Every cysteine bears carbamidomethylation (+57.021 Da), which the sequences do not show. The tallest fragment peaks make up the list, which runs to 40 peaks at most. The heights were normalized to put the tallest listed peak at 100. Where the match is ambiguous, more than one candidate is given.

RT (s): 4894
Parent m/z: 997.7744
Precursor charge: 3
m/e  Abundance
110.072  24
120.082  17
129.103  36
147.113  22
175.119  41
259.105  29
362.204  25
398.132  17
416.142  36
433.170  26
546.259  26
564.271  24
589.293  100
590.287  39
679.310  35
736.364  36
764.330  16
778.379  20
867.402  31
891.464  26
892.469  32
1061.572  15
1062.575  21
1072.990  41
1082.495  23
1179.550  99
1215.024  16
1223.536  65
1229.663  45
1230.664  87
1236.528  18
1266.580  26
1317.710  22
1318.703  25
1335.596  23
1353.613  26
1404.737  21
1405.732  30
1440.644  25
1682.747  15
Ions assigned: 175.119 y1 +R; 589.293 y4 +PWM; 736.364 y5 +F; 867.402 y6 +M; 1082.495 y8 +SQ; 1179.550 y9 +P; 1266.580 y10 +S; 1353.613 y11 +S; 1440.644 y12 +S; 1682.747 y14 +NQ; 1072.990 y18^2+; 1223.536 y21^2+ +GED; 433.170 b5; 546.259 b6 +I; 1335.596 y11-18; 1215.024 y21-17^2+; 416.142 b5-17; 259.105 SGN internal; 110.072 immonium H; 120.082 immonium F
Potential peptides:
* SSSGNIGEDPDHLNQSSSPSQMFPWMR (confidence 0.99)
Monoisotopic mass: 2990.2923 Da | Precursor mass error: +3.0 ppm | Backbone bonds with an ion: 13 of 26 | From protein: Homeobox protein Hox-D8 (HOXD8, P13378) | Residues: 164-190 | Observed mass: 2990.301 Da | Order not shown by the fragments: S1-N5, G7-D9, P10-L13, N14-Q15, S20-Q21, P24-M26
Likely interfering peptide: EANNCSSPAGILVDAMSQK/2 at m/z 996.46, with 147.113 y1; 362.204 y3; 679.310 y6; 778.379 y7; 891.464 y8; 1061.572 y10; 1229.663 y12

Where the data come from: Organism: Homo sapiens. Conditions of this sample: material: bladder tissue; method: LC-MS/MS, Q Exactive HF. Digestion was done with trypsin. Dissociation method: HCD.